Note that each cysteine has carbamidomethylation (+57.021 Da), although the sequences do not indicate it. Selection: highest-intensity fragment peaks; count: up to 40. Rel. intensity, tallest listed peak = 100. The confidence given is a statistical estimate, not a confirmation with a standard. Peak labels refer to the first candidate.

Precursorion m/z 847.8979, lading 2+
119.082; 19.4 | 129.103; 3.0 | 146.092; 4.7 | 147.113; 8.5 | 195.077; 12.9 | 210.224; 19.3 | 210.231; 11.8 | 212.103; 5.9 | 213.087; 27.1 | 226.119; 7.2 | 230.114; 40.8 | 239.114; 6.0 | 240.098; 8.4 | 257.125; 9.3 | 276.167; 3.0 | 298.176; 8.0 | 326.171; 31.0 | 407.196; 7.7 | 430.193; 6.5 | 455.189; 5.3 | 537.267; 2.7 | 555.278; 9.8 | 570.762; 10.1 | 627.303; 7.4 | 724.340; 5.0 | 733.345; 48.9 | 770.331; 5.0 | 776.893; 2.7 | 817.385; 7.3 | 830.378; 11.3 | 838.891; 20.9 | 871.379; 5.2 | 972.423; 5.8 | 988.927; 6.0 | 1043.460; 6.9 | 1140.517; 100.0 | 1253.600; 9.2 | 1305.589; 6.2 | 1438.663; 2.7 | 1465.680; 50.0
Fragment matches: y10 at 1140.517; y13 at 1465.680; y13++ at 733.345; b2 at 230.114; internal PDL at 326.171; b2-NH3 at 213.087; parent-H2O++ at 838.891; y10++ at 570.762; b5 at 555.278; y11 at 1253.600; y11++ at 627.303; internal QP at 226.119; y9 at 1043.460; b2-H2O at 212.103; y8 at 972.423; y7 at 871.379; y13-H2O++ at 724.340; y6 at 770.331; y2 at 276.167; b5-H2O at 537.267
Proposed peptide: TQPDLPATTYDSETR
ID confidence: 0.99
Lower-ranked matches: none
Mods: none
Molecular formula: C71H111N19O29
Precursor error: +1.0 ppm
Cleavages seen: 8 of 14
Species: Homo sapiens
Observed mass: 1693.781 Da
Stretches of unproven order: T1-Q2, P3-D4, Y10-E13, T14-R15

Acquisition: Sample organism: Homo sapiens. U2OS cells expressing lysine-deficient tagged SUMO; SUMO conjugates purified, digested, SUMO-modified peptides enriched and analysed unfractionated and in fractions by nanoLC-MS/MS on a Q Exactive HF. The sample: strain: U2OS; material: cells; method: Q Exactive HF; fraction: F1. Digest: trypsin. Peptides were fragmented with HCD.